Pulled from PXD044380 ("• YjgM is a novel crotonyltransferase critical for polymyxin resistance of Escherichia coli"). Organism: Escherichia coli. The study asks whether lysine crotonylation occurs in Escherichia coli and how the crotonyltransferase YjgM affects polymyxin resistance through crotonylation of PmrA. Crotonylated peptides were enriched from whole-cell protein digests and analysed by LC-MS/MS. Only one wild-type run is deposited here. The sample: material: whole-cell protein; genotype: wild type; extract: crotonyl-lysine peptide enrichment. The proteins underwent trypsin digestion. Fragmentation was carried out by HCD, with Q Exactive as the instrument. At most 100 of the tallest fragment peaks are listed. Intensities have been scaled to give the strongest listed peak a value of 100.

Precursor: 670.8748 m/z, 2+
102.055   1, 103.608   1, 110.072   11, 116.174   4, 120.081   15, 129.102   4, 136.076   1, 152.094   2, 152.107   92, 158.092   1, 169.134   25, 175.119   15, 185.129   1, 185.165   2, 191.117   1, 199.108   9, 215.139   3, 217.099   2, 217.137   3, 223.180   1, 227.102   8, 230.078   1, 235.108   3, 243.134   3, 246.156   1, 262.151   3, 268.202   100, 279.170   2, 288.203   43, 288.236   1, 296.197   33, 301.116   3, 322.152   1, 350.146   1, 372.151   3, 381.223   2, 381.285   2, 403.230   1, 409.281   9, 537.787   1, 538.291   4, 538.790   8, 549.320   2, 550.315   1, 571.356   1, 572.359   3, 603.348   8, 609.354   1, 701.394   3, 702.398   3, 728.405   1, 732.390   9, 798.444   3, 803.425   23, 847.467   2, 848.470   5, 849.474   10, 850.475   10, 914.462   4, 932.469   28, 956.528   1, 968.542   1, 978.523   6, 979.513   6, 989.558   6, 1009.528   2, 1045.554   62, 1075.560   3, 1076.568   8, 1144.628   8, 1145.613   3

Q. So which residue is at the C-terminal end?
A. Arginine, written R.

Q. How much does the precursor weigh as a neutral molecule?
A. (m/z − 1.00728) × 2 = 1339.735 Da.

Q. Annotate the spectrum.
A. 175.119 [y1], 288.203 [y2], 403.230 [y3], 603.348 [y5], 732.390 [y6], 803.425 [y7], 932.469 [y8], 1045.554 [y9], 1144.628 [y10], 296.197 [b2], 409.281 [b3], 158.092 [y1-NH3], 914.462 [y8-H2O], 279.170 [b2-NH3], 169.134 [a1], 268.202 [a2], 381.285 [a3], 215.139 [internal IE-CO], 243.134 [internal IE], 102.055 [immonium E]

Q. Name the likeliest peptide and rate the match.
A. K[Crotonyl]VIEAESLDLR (99%)

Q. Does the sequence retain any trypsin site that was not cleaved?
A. Zero.

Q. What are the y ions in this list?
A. y1, y2, y3, y5, y6, y7, y8, y9 and y10.

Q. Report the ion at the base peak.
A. That peak, m/z 268.202, is a2: the first 2 residues (KV), charge 1+, minus CO.

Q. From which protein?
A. Translation initiation factor IF-2 (infB, P0A706), residues 756 to 766.